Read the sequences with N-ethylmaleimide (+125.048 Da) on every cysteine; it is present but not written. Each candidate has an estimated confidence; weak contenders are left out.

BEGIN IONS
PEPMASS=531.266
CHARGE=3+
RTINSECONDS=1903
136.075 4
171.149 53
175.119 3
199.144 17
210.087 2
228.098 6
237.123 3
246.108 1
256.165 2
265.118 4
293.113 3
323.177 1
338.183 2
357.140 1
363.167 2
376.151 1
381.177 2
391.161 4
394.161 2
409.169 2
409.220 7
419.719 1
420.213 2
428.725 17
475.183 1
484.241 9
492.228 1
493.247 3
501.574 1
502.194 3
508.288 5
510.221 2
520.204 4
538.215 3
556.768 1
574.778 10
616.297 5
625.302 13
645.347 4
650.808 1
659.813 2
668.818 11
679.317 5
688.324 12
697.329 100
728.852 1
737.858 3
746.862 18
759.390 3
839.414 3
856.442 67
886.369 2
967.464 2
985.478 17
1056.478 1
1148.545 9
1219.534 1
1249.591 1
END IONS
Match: VVGSTYEPNHVAYR
Match probability: 99%
Modifications: none | Backbone bonds with an ion: 13 of 13 | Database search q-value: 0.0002 | Observed mass: 1590.776 Da
Explained peaks: immonium Y = 136.075 | a2 = 171.149 | y1 = 175.119 | b2 = 199.144 | int GST-H2O = 228.098 | int TY-CO = 237.123 | int GST = 246.108 | b3 = 256.165 | int TY = 265.118 | int YE = 293.113 | y5^2 = 323.177 | y2 = 338.183 | int TYE-H2O = 376.151 | int TYE = 394.161 | int GSTY = 409.169 | y3 = 409.220 | y7-NH3^2 = 420.213 | y7^2 = 428.725 | y8-H2O^2 = 484.241 | y8^2 = 493.247 | y4 = 508.288 | y9^2 = 574.778 | y10-H2O^2 = 616.297 | y10^2 = 625.302 | y5 = 645.347 | y11-H2O^2 = 659.813 | y11^2 = 668.818 | y12-H2O^2 = 688.324 | y12^2 = 697.329 | y13-H2O^2 = 737.858 | y13^2 = 746.862 | y6 = 759.390 | y7-NH3 = 839.414 | y7 = 856.442 | y8 = 985.478 | y9 = 1148.545 | y10 = 1249.591

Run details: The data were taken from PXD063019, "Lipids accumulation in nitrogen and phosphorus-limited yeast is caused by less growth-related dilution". Species listed for the study: Yarrowia lipolytica and Rhodotorula toruloides. The sample: strain: IFO0880; material: cells; method: label-free data-dependent acquisition, Orbitrap Fusion Lumos. The protein sample was treated with trypsin for digestion. Fragmented using HCD.